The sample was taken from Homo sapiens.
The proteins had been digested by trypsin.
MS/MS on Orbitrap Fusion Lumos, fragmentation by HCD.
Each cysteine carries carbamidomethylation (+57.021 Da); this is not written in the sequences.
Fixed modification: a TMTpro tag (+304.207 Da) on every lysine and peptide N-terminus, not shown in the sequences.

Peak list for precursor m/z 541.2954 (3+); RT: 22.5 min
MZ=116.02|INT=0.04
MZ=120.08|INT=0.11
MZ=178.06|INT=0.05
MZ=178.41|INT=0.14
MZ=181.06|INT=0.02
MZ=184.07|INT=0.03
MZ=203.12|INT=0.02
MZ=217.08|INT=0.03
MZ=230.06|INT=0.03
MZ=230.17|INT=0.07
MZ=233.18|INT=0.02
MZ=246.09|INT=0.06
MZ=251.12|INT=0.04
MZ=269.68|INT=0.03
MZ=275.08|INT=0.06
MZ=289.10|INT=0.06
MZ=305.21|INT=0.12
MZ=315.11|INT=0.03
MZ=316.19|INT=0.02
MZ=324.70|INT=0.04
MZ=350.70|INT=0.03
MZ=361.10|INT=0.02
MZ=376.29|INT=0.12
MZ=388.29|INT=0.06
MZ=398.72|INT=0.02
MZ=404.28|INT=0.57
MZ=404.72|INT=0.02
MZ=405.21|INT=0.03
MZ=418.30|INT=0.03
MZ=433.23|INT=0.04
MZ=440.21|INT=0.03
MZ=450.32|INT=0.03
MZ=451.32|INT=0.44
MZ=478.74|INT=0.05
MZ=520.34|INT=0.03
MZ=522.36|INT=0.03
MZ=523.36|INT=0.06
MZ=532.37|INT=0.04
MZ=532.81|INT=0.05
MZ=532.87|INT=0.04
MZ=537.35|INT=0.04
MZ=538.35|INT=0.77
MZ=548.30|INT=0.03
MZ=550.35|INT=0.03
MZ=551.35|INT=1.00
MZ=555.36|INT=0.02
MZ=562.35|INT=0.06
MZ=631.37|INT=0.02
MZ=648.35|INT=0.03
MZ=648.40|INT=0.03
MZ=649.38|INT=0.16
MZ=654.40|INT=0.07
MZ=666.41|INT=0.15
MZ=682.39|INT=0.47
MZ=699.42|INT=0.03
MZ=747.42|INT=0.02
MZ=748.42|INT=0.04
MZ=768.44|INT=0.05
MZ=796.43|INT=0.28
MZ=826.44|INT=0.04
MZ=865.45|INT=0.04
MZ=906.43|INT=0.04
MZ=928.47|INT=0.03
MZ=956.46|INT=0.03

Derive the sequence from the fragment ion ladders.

The precursor ion at m/z 541.2954 carries charge 3+, so its neutral mass is 1620.864 Da.

Starting from water plus a proton (19.018), the y series reads from the C-terminus:
y1 451.32: +432.30 = K(+304.21)
y2 538.35: +87.03 = S
y3 666.41: +128.06 = Q
y4 826.44: +160.03 = C(+57.02)
MH+ exceeds the last y ion by 795.43, corresponding to residues left unassigned

Reading the b ions from the N-terminus, with a proton (1.007) as the start:
b1 404.28: +403.27 = V with the terminal +304.21
b2 551.35: +147.07 = F
b3 682.39: +131.04 = M
b4 796.43: +114.04 = N
b5 956.46: +160.03 = C(+57.02)
Interval from the last b ion to the full peptide (MH+ less H2O): 647.40 = residues left unassigned

matched_peptide = VFMNCQSK; calculated_mass = 1620.861 Da.

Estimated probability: 99%
Labelled peaks: {"120.08": "imm. F", "246.09": "int(MN)", "269.68": "y2²⁺", "275.08": "int(NC)", "289.10": "int(CQ)", "305.21": "intact tag", "324.70": "y3-H2O²⁺", "376.29": "a1", "404.28": "b1", "404.72": "y4-H2O²⁺", "405.21": "y4-NH3²⁺", "451.32": "y1", "520.34": "y2-H2O", "523.36": "a2", "538.35": "y2", "551.35": "b2", "648.40": "y3-H2O", "649.38": "y3-NH3", "654.40": "a3", "666.41": "y3", "682.39": "b3", "768.44": "a4", "796.43": "b4", "826.44": "y4", "928.47": "a5", "956.46": "b5"}